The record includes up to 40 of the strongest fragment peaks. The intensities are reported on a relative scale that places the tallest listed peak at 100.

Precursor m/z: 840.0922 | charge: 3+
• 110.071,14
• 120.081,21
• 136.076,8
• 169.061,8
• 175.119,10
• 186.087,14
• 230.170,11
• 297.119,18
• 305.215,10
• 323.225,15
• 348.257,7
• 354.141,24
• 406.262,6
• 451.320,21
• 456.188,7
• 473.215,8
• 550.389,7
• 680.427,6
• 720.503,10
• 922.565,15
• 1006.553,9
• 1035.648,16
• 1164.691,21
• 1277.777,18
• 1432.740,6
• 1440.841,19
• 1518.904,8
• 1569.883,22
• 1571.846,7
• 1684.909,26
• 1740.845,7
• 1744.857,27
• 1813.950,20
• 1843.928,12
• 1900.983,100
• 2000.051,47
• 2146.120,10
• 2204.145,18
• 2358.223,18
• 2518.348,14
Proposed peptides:
1. EGQGFVSEDEYLEISDIK[TMTpro]R | 99%
Modified residues: a TMTpro tag on K18; Error: -0.5 ppm; Cleavages seen: 13 of 18; Organism: Rattus norvegicus; Order not fixed by the main ion series: E1-Q3, G4-F5, S15-D16, I17-K18
Annotated peaks:
y13 1900.983
y14 2000.051
y11 1684.909
b4-H2O 354.141
y10 1569.883
y7 1164.691
immonium F 120.081
y12 1813.950
y9 1440.841
y16 2204.145
y8 1277.777
b3-H2O 297.119
y6 1035.648
y5 922.565
internal GQ 186.087
cleaved tag 305.215
y1 175.119
y3 720.503
b2-H2O 169.061
immonium Y 136.076

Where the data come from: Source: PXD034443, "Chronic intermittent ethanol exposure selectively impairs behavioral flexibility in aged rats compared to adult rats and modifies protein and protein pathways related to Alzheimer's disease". The sample was sourced from Rattus norvegicus. Protease: trypsin. The mass spectrometer was Q Exactive HF.